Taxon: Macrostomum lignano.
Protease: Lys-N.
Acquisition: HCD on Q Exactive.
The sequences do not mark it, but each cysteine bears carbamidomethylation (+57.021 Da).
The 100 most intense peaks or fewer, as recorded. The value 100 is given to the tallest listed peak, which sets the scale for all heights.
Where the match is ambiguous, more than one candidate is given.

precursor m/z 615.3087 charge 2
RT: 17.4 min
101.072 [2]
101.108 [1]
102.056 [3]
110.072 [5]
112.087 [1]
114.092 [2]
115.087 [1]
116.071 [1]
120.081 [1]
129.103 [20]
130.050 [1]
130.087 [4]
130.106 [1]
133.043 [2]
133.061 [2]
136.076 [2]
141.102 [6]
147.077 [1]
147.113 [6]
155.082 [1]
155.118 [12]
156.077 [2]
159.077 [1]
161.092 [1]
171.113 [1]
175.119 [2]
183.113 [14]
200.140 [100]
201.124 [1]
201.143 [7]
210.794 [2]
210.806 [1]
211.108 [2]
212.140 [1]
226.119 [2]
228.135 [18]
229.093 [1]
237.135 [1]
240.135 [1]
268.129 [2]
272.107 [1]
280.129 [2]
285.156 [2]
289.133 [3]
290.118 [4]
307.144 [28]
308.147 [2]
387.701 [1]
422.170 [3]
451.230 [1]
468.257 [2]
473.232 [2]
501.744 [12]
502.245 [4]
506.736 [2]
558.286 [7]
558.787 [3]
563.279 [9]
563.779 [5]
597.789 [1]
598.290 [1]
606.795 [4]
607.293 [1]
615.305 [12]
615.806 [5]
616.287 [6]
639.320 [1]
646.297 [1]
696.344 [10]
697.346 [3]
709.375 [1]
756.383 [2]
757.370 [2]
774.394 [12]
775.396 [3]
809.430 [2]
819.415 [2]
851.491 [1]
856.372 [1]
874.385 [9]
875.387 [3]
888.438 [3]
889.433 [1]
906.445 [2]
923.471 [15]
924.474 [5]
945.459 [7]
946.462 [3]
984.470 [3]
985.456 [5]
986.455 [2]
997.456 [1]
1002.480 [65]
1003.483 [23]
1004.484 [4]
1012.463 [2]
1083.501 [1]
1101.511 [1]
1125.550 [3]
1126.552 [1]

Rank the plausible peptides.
{"NIGGNPRVDCK": "99%"}

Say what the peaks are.
  200.14 a2
  1002.48 y9
  307.14 y2
  1003.48 y9 M+1
  129.10 y1-H2O
  228.14 b2
  923.47 b9
  501.74 y9 2+
  774.39 y6
  615.31 parent 2+
  945.46 y8
  558.29 y10 2+
  201.14 a2 M+1
  147.11 y1
  924.47 b9 M+1
  985.46 y9-NH3
  615.81 parent 2+ M+1
  1004.48 y9 M+2
  606.80 parent-NH3 2+
  502.25 y9 2+ M+1
  130.09 y1-NH3
  290.12 y2-NH3
  289.13 y2-H2O
  558.79 y10 2+ M+1
  888.44 y7
  984.47 y9-H2O
  775.40 y6 M+1
  946.46 y8 M+1
  422.17 y3
  308.15 y2 M+1
  211.11 b2-NH3
  285.16 b3
  906.45 b9-NH3
  468.26 internal PRVD
  268.13 b3-NH3
  757.37 y6-NH3
  133.04 imm(C(cam))
  756.38 y6-H2O
  986.46 y9-NH3 M+1
  473.23 y8 2+
  607.29 parent-NH3 2+ M+1
  101.11 imm(K)
  889.43 y7 M+1
  229.09 internal GGN
  112.09 imm(R-NH3)
  709.38 b7
  387.70 y6 2+
  171.11 internal IG
  1083.50 b10
  130.11 y1-H2O M+1

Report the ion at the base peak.
The peak at m/z 200.140 comes from a2, that is, the first 2 residues (NI), charge 1+, minus CO.

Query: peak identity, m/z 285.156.
The signal at m/z 285.156 is annotated b3: the first 3 residues (NIG), charge 1+.